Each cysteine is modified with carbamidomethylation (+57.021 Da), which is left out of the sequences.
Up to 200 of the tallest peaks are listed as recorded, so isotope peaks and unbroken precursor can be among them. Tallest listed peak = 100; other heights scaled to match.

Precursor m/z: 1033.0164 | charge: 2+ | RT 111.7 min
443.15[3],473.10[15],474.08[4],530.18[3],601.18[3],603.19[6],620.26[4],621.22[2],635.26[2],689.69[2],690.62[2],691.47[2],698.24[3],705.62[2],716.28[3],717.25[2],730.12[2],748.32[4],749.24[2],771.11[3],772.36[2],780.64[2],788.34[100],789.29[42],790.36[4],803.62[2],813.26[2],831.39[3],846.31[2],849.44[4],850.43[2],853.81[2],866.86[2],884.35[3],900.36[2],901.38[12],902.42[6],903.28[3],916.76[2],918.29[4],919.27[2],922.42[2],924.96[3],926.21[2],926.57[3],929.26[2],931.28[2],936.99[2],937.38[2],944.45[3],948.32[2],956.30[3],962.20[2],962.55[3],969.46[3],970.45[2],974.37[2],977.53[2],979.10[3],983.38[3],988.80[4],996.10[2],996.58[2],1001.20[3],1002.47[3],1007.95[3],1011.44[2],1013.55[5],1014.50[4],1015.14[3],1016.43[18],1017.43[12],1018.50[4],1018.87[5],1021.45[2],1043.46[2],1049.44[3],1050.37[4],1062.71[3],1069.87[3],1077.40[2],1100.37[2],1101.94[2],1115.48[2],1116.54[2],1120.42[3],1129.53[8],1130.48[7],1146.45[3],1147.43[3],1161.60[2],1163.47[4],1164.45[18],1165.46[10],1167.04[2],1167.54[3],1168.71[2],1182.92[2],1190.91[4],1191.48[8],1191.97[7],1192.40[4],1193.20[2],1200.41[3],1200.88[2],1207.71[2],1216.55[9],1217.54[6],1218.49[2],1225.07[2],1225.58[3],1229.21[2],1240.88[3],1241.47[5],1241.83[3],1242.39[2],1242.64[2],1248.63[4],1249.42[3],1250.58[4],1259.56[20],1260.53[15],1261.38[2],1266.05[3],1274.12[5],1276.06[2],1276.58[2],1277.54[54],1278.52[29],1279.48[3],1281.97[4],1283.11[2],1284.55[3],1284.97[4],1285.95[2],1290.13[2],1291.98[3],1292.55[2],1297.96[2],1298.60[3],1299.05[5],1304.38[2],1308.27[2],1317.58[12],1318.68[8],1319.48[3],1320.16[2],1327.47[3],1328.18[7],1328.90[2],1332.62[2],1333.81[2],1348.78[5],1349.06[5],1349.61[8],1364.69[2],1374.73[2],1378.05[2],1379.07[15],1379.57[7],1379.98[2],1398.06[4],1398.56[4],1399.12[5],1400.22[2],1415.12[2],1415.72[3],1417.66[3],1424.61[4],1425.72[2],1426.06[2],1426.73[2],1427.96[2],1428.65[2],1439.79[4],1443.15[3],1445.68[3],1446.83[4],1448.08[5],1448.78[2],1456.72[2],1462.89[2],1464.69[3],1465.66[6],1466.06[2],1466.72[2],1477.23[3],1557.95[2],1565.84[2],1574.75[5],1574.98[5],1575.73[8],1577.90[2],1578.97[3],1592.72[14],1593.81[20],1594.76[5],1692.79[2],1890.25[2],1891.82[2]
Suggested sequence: SGDLDLFTSLDIPAFPGGSR (confidence 99%)
Modified residues: none; Calculated mass: 2064.0164 Da; Precursor mass error: +0.9 ppm; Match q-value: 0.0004; Order not fixed by the main ion series: S1-L4, D5-L6, P13-A14, P16-R20
Peak labels: 788.34 -> y8; 1277.54 -> b12; 789.29 -> y8 iso1; 1278.52 -> b12 iso1; 1259.56 -> b12-H2O; 1016.43 -> y10; 1164.45 -> b11; 1260.53 -> b12-H2O iso1; 473.10 -> y5; 1592.72 -> b15; 901.38 -> y9; 1017.43 -> y10 iso1; 1317.58 -> y13; 1165.46 -> b11 iso1; 1216.55 -> y12; 1129.53 -> y11; 1318.68 -> y13 iso1; 1217.54 -> y12 iso1; 902.42 -> y9 iso1; 603.19 -> y6-NH3; 1574.75 -> b15-H2O; 748.32 -> b7; 620.26 -> y6; 918.29 -> b9-H2O; 474.08 -> y5 iso1; 831.39 -> b8-H2O; 1445.68 -> b14; 1049.44 -> b10; 1146.45 -> b11-H2O; 1464.69 -> y14; 601.18 -> b6; 884.35 -> y9-NH3; 919.27 -> b9-H2O iso1; 1692.79 -> y16; 749.24 -> b7 iso1; 621.22 -> y6 iso1

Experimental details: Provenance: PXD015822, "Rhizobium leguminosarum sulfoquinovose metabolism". This one is from Rhizobium cf. leguminosarum. Experimental condition: material: whole cell lysate; treatment: sulfoquinovose. The protease here was trypsin. The fragmentation method was CID, and the measurements were made on LTQ Orbitrap Elite. Fragment tolerance: 0.5 m/z.